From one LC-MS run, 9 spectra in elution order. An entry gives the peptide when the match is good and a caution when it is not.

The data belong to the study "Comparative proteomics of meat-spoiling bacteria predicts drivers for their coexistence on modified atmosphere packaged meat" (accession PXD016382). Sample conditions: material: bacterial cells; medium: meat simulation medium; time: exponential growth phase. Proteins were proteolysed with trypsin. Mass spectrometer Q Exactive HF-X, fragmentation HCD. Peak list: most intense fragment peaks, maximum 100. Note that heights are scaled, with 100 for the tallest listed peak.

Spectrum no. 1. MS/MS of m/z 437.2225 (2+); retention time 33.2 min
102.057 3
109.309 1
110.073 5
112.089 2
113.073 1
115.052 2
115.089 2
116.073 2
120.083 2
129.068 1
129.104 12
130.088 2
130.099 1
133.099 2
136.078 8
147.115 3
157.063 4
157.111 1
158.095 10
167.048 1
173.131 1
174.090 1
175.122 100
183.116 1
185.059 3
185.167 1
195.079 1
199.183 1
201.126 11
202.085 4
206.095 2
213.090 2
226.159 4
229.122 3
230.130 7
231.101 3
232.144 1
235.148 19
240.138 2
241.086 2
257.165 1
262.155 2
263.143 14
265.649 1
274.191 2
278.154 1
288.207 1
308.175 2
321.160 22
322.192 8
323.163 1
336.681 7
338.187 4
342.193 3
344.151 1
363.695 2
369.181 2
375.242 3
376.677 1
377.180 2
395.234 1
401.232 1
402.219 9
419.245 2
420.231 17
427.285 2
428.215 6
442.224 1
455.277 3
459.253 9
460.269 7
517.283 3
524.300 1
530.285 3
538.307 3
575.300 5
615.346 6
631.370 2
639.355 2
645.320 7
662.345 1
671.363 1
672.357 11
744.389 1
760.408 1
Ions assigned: 110.073 is immonium H, 112.089 is immonium R-NH3, 120.083 is immonium F, 157.111 is y1-H2O, 158.095 is y1-NH3, 175.122 is y1, 201.126 is a2, 229.122 is b2, 265.649 is y4(2+), 322.192 is y2, 323.163 is y5(2+), 344.151 is b3, 428.215 is prec-H2O(2+), 442.224 is y3-NH3, 459.253 is y3, 645.320 is y5
Best hit: DLN(deam)AHFR [0.95]
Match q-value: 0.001
Precursor neutral mass: 872.430 Da
Order taken from the database: D1-L2

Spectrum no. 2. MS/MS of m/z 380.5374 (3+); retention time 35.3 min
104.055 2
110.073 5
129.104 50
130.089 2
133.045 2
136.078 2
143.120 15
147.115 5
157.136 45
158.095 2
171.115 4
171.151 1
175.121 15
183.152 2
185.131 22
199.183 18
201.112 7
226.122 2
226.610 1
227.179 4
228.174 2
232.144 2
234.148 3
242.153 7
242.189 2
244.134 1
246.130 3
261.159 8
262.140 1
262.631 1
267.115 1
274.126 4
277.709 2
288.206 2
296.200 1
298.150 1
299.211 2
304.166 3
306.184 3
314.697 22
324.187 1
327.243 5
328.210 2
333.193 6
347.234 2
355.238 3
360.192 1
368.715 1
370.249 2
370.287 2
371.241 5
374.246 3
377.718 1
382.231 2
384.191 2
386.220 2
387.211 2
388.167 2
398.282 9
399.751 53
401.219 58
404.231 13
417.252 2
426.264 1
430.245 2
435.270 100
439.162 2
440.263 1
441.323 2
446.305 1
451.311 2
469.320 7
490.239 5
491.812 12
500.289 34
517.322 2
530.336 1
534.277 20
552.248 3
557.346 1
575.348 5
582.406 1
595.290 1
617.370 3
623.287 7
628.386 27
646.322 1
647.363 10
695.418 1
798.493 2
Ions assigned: 110.073 is immonium H, 158.095 is y1-NH3, 175.121 is y1, 232.144 is y2, 333.193 is y3, 386.220 is y4-H2O, 404.231 is y4, 439.162 is b4, 500.289 is y5-NH3, 552.248 is b5, 595.290 is a6, 623.287 is b6
Best hit: N(deam)GHELAIATGR [0.80]
Precursor neutral mass: 1138.590 Da

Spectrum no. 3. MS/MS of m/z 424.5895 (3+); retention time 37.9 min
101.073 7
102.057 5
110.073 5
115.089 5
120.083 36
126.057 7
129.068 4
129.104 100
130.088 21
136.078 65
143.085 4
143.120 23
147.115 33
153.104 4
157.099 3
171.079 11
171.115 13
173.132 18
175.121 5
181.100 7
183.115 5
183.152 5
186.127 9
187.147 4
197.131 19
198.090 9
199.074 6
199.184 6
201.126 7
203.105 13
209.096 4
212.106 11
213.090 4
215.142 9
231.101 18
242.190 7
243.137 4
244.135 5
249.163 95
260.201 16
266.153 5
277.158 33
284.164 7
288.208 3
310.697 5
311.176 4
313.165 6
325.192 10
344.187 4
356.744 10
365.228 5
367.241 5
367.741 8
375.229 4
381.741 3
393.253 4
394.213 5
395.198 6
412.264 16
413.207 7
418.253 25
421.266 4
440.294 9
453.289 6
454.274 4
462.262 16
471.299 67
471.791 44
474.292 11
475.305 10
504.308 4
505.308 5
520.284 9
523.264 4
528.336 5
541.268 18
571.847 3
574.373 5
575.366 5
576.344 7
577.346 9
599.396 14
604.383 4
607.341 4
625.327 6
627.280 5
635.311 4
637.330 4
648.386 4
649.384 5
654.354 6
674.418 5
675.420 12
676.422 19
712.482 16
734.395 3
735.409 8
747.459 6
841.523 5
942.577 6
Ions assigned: 101.073 is a1, 102.057 is immonium E, 129.104 is y1-H2O, 130.088 is y1-NH3, 147.115 is y1, 198.090 is b2-H2O, 199.074 is b2-NH3, 242.190 is y2-H2O, 260.201 is y2, 311.176 is b3-H2O, 325.192 is internal PNL, 344.187 is internal ITE, 356.744 is y6(2+), 412.264 is y7-H2O(2+), 413.207 is b4-NH3, 418.253 is prec-H2O(3+), 421.266 is y7(2+), 453.289 is y4-H2O, 454.274 is y4-NH3, 471.299 is y4, 471.791 is y8(2+), 528.336 is y9(2+), 541.268 is b5-H2O, 571.847 is y10(2+), 599.396 is y5, 654.354 is b6-H2O, 712.482 is y6, 841.523 is y7, 942.577 is y8
Best hit: QSITELKPNLK isolated at M+1 [0.99]
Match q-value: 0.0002
Protein match: Ribonuclease P protein component (rnpA, A0A2R8A454)
Organism: Carnobacterium divergens
Precursor neutral mass: 1270.747 Da (M+1 peak)
Order taken from the database: P8-N9

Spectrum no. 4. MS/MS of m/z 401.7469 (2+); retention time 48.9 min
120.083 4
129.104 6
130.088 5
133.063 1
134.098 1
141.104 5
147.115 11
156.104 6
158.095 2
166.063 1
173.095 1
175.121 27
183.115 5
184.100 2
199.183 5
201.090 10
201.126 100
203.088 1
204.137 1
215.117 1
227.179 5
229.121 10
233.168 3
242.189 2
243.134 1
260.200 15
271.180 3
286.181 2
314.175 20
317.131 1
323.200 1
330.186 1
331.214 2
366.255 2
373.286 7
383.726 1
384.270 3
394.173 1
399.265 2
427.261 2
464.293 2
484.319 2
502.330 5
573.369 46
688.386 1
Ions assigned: 129.104 is y1-H2O, 130.088 is y1-NH3, 147.115 is y1, 173.095 is internal AE-CO, 199.183 is internal IL-CO, 201.090 is internal AE, 201.126 is a2, 227.179 is internal IL, 229.121 is b2, 242.189 is y2-H2O, 260.200 is y2, 314.175 is internal IAE, 373.286 is y3, 427.261 is internal IAEI, 484.319 is y4-H2O, 502.330 is y4, 573.369 is y5
Best hit: DIAEILK isolated at M+1 [0.98]
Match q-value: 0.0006
Precursor neutral mass: 801.479 Da (M+1 peak)
Order taken from the database: D1-I2

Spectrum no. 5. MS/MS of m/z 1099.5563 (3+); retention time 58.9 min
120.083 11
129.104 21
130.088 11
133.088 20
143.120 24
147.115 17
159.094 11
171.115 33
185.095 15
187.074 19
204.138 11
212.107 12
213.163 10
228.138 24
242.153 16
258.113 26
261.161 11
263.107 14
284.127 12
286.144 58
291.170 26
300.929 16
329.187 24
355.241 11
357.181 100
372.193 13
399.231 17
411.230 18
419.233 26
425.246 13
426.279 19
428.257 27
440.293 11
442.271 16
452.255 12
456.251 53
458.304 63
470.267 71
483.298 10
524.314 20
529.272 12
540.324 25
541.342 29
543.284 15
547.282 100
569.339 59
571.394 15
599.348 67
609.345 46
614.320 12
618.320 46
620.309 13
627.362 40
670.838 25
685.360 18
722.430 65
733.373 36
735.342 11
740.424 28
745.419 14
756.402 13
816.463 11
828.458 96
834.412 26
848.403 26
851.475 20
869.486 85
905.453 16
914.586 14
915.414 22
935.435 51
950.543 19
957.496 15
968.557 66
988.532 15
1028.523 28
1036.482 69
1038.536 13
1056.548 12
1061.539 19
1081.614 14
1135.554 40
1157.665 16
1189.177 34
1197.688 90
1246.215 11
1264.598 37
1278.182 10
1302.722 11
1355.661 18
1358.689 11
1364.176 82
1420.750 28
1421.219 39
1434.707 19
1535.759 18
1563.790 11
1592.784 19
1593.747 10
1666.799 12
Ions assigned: 129.104 is y1-H2O, 130.088 is y1-NH3, 143.120 is a2, 147.115 is y1, 159.094 is immonium W, 171.115 is b2, 204.138 is y2, 228.138 is b3, 258.113 is internal AGE, 286.144 is internal GEV, 291.170 is y3, 329.187 is a4, 357.181 is b4, 399.231 is internal GEVL, 419.233 is y4, 428.257 is a5, 456.251 is b5, 541.342 is a6, 569.339 is b6, 733.373 is y6, 735.342 is internal PLEEEH, 848.403 is y7, 935.435 is y8, 1036.482 is y9, 1135.554 is y10, 1264.598 is y11, 1355.661 is y25-NH3(2+), 1364.176 is y25(2+), 1434.707 is y13, 1535.759 is y14, 1666.799 is y15
Best hit: VAGEVLPLEEEHVAGVMTGLEVTSDWQQSGK isolated at M+1 [0.99]
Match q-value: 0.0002
Protein match: Phenylalanine--tRNA ligase beta subunit (pheT, A0A7Z8CXK6)
Organism: Carnobacterium divergens
Precursor neutral mass: 3295.647 Da (M+1 peak)
Order taken from the database: V1-A2, P7-V16, G19-L20, W26-Q27

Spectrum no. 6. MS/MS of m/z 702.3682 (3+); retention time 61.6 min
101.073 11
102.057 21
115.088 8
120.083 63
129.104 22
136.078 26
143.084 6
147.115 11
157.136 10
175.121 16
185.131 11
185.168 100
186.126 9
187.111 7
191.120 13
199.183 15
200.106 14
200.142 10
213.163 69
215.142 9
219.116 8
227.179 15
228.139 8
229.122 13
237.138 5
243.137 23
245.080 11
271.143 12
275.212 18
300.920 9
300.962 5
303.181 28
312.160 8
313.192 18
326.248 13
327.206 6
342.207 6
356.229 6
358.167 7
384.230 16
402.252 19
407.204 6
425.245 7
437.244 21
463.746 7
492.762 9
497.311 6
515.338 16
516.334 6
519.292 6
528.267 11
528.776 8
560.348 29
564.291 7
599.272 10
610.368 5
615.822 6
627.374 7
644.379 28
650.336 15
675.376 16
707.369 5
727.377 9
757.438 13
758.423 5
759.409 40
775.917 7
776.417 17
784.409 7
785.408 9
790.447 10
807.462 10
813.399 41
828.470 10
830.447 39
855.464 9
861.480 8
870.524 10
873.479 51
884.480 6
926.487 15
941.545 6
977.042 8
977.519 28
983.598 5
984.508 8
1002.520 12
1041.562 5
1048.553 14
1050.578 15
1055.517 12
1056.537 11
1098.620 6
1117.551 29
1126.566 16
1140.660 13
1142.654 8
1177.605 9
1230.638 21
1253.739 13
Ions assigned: 102.057 is immonium E, 120.083 is immonium F, 136.078 is immonium Y, 175.121 is y1, 228.139 is internal VGA, 237.138 is b2, 303.181 is y3, 342.207 is internal ELV, 358.167 is internal DEL, 402.252 is y4, 407.204 is b7(2+), 463.746 is b8(2+), 515.338 is y5, 528.267 is b9(2+), 644.379 is y6, 650.336 is b6, 727.377 is y13(2+), 759.409 is y7, 785.408 is a7, 813.399 is b7, 830.447 is y8, 926.487 is b8, 977.519 is y9, 1002.520 is y18(2+), 1048.553 is y10, 1055.517 is b9, 1126.566 is b10, 1177.605 is y11
Best hit: VHIENGYIEAFADELVGAR isolated at M+2 [0.99]
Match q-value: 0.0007
Protein match: UDP-N-acetylglucosamine 1-carboxyvinyltransferase (murA, A0AAW8R974)
Organism: Carnobacterium divergens
Precursor neutral mass: 2104.083 Da (M+2 peak)
Order taken from the database: I3-G6, G17-A18

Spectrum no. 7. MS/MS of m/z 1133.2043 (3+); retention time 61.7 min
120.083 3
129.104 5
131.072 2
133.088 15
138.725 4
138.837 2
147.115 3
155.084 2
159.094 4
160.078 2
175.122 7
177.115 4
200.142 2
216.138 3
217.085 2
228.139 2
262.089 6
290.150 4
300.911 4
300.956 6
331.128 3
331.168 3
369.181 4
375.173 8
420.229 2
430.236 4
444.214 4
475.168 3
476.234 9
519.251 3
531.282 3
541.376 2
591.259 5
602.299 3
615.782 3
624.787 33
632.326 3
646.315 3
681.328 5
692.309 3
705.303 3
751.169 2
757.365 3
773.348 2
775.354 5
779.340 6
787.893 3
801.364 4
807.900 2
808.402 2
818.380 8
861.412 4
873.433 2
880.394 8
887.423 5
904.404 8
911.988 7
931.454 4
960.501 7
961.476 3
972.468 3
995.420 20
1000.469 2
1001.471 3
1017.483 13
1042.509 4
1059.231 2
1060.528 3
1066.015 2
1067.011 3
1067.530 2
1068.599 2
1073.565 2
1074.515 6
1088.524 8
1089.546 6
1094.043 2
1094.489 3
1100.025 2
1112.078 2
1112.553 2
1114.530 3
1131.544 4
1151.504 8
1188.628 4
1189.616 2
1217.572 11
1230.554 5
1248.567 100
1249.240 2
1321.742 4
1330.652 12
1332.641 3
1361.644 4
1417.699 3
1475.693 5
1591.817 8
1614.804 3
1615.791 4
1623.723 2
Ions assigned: 155.084 is internal PG, 159.094 is immonium W, 175.122 is y1, 200.142 is internal NL-CO, 216.138 is b2, 217.085 is internal TD, 228.139 is internal NL, 262.089 is internal M(ox)N, 290.150 is y2, 331.128 is internal SEN, 331.168 is b3, 369.181 is internal PGVD, 375.173 is internal NLM(ox), 430.236 is b4, 444.214 is internal ISEN, 476.234 is y3, 531.282 is b5, 591.259 is y4, 615.782 is y11-H2O(2+), 624.787 is y11(2+), 646.315 is b6, 681.328 is y12(2+), 692.309 is y5, 775.354 is b7, 779.340 is y6, 880.394 is y7, 887.423 is b16(2+), 904.404 is b8, 995.420 is y8, 1000.469 is b9-NH3, 1001.471 is b9-NH3 13C, 1017.483 is b9, 1060.528 is a10, 1066.015 is b19-NH3(2+), 1074.515 is b19(2+), 1088.524 is b10, 1094.489 is y9, 1114.530 is b20-NH3(2+), 1151.504 is y10, 1217.572 is b11, 1230.554 is y11-H2O, 1248.567 is y11, 1330.652 is b12, 1361.644 is y12, 1417.699 is b13, 1475.693 is y13
Best hit: SKDVTDEEIAEISENLM(ox)NLPGVDTSTDWDR isolated at M+2 [0.99]
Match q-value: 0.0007
Protein match: Penicillin-binding protein (CKN69_12300, A0A7Z8CXM4)
Organism: Carnobacterium divergens
Precursor neutral mass: 3396.591 Da (M+2 peak)
Order taken from the database: S1-K2, E14-L16

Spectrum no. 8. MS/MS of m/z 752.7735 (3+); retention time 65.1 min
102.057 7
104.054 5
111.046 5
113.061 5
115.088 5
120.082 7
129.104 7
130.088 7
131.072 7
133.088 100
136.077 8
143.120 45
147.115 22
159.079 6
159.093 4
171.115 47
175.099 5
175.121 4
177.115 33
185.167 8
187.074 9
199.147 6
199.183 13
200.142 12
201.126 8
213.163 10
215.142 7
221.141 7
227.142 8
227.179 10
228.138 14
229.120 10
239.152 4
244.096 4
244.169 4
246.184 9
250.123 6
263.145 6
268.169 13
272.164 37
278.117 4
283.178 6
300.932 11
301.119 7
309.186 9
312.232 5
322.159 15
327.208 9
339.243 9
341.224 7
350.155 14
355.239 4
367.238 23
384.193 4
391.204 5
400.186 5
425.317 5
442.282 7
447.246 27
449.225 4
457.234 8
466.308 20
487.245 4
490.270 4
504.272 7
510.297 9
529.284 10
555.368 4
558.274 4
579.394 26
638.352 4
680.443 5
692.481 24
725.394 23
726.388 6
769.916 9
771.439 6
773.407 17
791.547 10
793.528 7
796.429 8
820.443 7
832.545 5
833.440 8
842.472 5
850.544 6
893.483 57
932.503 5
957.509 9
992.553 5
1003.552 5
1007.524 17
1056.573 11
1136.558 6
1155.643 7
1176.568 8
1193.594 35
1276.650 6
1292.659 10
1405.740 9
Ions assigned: 102.057 is immonium E, 129.104 is y1-H2O, 130.088 is y1-NH3, 136.077 is immonium Y, 143.120 is a2, 147.115 is y1, 171.115 is b2, 244.169 is a3, 246.184 is y2, 268.169 is internal PGL, 272.164 is b3, 301.119 is internal GEN, 312.232 is internal LVV, 367.238 is internal PGLV, 384.193 is internal PASQ, 400.186 is internal VGEN, 425.317 is internal LVVL, 447.246 is y8(2+), 466.308 is internal PGLVV, 504.272 is y9(2+), 510.297 is y4, 579.394 is internal PGLVVL, 638.352 is y5, 725.394 is y6, 796.429 is y7, 832.545 is b9-H2O, 850.544 is b9, 893.483 is y8, 992.553 is y19(2+), 1007.524 is y9, 1136.558 is y10, 1176.568 is y11-NH3, 1193.594 is y11, 1292.659 is y12, 1405.740 is y13
Best hit: GITPGLVVLLVGENPASQTYVK isolated at M+1 [0.99]
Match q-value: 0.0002
Precursor neutral mass: 2255.299 Da (M+1 peak)
Order taken from the database: G1-I2, P4-L9, T19-Y20

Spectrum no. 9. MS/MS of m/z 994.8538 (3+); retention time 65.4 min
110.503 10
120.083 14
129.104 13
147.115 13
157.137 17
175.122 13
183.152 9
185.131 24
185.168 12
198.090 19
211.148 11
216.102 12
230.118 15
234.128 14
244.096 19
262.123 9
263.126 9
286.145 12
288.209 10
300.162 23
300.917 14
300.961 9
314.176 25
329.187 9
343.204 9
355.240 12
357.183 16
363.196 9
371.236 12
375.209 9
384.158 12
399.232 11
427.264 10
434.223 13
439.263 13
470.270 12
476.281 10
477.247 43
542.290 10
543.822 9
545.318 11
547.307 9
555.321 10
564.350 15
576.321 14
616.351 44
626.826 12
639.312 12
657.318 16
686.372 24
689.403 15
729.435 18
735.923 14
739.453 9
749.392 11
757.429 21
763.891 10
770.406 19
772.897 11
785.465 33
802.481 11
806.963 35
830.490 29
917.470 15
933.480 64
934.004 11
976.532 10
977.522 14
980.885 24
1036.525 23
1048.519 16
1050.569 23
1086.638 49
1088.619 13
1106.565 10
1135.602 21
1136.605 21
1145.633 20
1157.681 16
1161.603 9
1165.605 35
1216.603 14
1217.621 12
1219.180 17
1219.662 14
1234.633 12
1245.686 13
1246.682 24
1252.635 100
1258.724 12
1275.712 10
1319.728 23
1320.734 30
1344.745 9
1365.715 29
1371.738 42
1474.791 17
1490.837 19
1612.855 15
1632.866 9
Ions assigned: 120.083 is immonium F, 157.137 is a2, 175.122 is y1, 185.131 is b2, 288.209 is y2, 300.162 is y5-NH3(2+), 314.176 is b3, 329.187 is internal INT, 427.264 is b4, 542.290 is b5, 545.318 is y4, 616.351 is y5, 626.826 is y11(2+), 639.312 is b6-H2O, 657.318 is b6, 729.435 is y6, 770.406 is b7, 830.490 is y7, 917.470 is b8, 976.532 is y8-NH3, 1050.569 is y9, 1165.605 is y10, 1216.603 is b11, 1234.633 is y11-H2O, 1252.635 is y11, 1365.715 is y12
Best hit: LAELDDLFGNQINTAISN(deam)GYTIAQELR isolated at M+2 [0.90]
Protein match: Alanine dehydrogenase (ald, A0AAW8RA40)
Organism: Carnobacterium divergens
Precursor neutral mass: 2981.540 Da (M+2 peak)
Order taken from the database: L1-A2, G9-Q11, I12-A15, G19-Y20, Q24-E25